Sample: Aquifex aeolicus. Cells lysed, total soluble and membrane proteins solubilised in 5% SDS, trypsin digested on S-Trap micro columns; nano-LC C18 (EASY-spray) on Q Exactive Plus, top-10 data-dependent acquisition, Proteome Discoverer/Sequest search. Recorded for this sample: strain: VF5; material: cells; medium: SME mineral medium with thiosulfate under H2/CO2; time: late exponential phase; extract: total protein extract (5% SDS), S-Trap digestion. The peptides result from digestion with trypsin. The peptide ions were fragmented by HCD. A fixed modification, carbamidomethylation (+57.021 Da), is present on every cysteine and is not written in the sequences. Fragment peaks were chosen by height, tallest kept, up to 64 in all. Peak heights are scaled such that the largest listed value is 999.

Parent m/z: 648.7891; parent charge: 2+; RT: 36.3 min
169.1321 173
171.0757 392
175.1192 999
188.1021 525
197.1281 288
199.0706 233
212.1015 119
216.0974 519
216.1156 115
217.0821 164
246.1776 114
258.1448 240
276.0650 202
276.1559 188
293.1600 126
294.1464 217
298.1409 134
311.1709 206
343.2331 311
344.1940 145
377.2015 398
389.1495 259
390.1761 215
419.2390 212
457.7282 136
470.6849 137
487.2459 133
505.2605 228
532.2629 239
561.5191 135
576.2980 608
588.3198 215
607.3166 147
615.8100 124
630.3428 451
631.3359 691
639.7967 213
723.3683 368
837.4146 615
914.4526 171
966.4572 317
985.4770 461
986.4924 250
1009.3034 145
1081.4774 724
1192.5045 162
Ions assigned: 276.1559 y2 +EK; 377.2015 y3 +T; 505.2605 y4 +Q; 576.2980 y5 +A; 723.3683 y6 +F; 837.4146 y7 +N; 966.4572 y8 +E; 1081.4774 y9 +D; 216.0974 b2 +NT; 258.1448 y2-H2O; 487.2459 y4-H2O; 199.0706 b2-NH3; 188.1021 a2
Sequence: NTDENFAQTEK, 0.99
Modified residues: none | Calculated mass: 1295.5630 Da | Mass error: +0.5 ppm | Matched intensity: 39% | Bonds covered: 8 of 10 | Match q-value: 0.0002 | Protein match: Gluconokinase (aq_288, O66641) | Location: 147-157 | Taxon: Aquifex aeolicus | Precursor neutral mass: 1295.564 Da | Peptide ends: one end was not made by the enzyme | Residues whose order the peaks leave open: N1-T2, E10-K11